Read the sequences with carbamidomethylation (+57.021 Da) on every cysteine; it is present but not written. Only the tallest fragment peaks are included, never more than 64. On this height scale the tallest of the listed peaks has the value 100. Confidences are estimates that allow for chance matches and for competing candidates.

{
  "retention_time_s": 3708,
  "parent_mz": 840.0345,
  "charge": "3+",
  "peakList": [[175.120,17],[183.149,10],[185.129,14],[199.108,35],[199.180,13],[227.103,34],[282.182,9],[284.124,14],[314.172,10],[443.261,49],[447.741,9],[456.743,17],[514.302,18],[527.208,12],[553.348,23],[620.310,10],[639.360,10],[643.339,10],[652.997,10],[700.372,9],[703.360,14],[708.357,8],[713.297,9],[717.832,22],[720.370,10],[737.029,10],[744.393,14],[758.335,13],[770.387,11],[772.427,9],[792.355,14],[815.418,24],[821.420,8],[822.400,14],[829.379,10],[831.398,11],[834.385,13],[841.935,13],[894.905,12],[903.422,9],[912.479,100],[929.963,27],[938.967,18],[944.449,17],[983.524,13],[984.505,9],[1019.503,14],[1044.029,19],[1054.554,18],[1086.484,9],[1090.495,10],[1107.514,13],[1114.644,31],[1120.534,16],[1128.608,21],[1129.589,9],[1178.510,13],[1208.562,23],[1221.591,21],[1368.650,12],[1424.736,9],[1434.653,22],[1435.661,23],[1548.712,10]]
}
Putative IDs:
- (+26)-EAGENWQENPETYEDSFYKR, 90%
Modified residues: an acetaldehyde adduct on the N-terminus
Calculated monoisotopic mass: 2517.0721 Da
Bond coverage: 11 of 19
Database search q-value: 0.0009
Neutral mass: 2517.082 Da
Residues whose order the peaks leave open: E1-A2, E4-N5, Q7-E8, P10-E11, E14-D15, S16-K19
Peak identities:
| m/z | ion |
|---|---|
| 175.120 | y1+ |
| 199.108 | a2+ |
| 227.103 | b2+ |
| 284.124 | b3+ |
| 527.208 | b5+ |
| 700.372 | y5+ |
| 713.297 | b6+ |
| 717.832 | y11++ |
| 944.449 | y7+ |
| 1090.495 | y8-NH3+ |
| 1107.514 | y8+ |
| 1208.562 | y9+ |
| 1434.653 | y11+ |
| 1435.661 | y11+ M+1 |
| 1548.712 | y12+ |

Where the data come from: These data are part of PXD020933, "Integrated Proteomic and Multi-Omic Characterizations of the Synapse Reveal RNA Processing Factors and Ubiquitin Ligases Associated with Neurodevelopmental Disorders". Species listed for the study: Homo sapiens and Mus musculus. Conditions of this sample: strain: hiPSC-derived induced neurons; material: induced neurons; time: 3 weeks; extract: postsynaptic density fraction. Proteolysis: trypsin. Run on Q Exactive, fragmented with HCD.